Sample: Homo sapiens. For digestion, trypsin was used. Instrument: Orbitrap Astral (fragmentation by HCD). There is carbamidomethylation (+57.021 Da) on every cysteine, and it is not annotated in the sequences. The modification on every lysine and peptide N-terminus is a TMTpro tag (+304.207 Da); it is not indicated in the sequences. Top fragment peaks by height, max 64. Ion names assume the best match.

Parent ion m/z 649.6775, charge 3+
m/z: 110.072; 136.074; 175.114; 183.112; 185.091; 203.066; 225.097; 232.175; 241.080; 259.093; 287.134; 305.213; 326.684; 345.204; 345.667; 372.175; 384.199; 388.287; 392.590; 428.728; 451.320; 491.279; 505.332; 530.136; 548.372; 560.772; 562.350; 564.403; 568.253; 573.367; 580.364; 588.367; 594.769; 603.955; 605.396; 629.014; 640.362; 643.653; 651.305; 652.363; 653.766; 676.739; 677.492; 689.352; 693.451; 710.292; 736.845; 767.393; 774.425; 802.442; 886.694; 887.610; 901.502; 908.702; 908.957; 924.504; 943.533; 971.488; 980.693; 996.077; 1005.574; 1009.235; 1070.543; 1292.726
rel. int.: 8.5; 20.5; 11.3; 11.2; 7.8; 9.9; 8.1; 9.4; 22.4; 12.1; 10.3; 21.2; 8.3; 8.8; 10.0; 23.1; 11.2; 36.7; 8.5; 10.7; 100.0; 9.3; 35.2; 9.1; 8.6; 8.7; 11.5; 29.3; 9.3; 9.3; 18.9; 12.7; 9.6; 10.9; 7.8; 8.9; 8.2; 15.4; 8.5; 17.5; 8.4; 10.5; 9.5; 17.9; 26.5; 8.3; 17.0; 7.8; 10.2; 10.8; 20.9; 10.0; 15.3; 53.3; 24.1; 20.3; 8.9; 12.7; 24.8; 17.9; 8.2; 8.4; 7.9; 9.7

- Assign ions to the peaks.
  {"whole tag": 305.213, "y1": 451.320, "b2": 505.332, "y2": 564.403, "b3-CH4SO": 588.367, "b3": 652.363, "y3": 677.492, "b4": 767.393}

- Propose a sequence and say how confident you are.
  SLM[Oxidation]DSDDDALLK (99%)

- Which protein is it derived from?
  Short-chain dehydrogenase/reductase 3 (DHRS3, O75911), residues 131 to 142.

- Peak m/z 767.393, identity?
  Assignment for m/z 767.393: b4, i.e. the first 4 residues (SLMD), charge 1+.